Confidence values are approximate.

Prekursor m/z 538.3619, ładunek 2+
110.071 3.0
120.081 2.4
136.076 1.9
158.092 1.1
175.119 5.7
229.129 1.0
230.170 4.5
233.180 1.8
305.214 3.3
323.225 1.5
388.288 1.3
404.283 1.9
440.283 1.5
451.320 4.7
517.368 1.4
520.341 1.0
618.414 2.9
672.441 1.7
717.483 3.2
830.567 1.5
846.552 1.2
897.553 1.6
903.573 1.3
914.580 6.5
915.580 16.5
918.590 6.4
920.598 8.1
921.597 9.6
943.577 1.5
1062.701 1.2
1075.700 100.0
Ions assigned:
* 175.119 = y1+
* 672.441 = y6+
* 404.283 = b1+
* 517.368 = b2+
* 618.414 = b3+
* 717.483 = b4+
* 830.567 = b5+
* 158.092 = y1-NH3+
* 229.129 = y2-NH3+
* 305.214 = cleaved tag
What it could be:
#1 (+304.21)-VITVLAR 90%
Molecular formula: C43[13C]7H91N11[15N]2O12 | Calculated mass: 1074.7086 Da | Cleavages seen: 6 of 6 | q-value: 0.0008 | Residues whose order the peaks leave open: none

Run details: Material from Rattus norvegicus was analysed. Conditions of this sample: material: hippocampus; time: young adult (8 weeks old at start); tmt mix: ethanol gavage and water gavage rats; fraction: 19. Proteolytic enzyme: trypsin. Instrument for these spectra: Q Exactive HF.